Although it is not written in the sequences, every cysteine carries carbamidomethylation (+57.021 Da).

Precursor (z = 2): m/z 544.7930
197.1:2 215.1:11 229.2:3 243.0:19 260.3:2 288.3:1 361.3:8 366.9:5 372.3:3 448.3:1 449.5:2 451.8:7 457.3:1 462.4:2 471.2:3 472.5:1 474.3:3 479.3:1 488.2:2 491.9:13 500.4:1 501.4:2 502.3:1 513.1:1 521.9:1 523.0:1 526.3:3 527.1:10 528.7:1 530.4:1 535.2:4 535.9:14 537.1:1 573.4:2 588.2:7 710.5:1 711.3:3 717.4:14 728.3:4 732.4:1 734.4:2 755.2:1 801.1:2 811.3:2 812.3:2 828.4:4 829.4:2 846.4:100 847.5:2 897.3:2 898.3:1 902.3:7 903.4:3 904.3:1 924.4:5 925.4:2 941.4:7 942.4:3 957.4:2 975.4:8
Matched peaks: y3 +TLK (361.3) | y4 +L (474.3) | y6 +EN (717.4) | y7 +E (846.4) | y8 +E (975.4) | y8(2+) (488.2) | b2 +LE (243.0) | b3 +E (372.3) | b6 +ENL (728.3) | b8 +TL (942.4) | y7-18 (828.4) | b6-17 (711.3) | b8-18 (924.4) | a2 (215.1) | precursor-18(2+) (535.9) | y7 iso1 (847.5)
Assignment: LEEENLTLK (confidence 0.99)
Formula: C47H81N11O18
Matched intensity: 63%
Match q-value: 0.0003
Organism: Oryza sativa
Neutral mass: 1087.571 Da
Order not fixed by the main ion series: E4-N5, T7-L8

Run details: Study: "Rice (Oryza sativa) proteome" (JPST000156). The sample analysed here came from Oryza sativa. The sample: material: undifferentiated cultured cells; extract: tryptic digest; fraction: IEF fraction 1. The protease used was trypsin. Tandem mass spectra were obtained on LTQ Orbitrap. Fragments were measured at unit resolution, so match them within 0.5 m/z.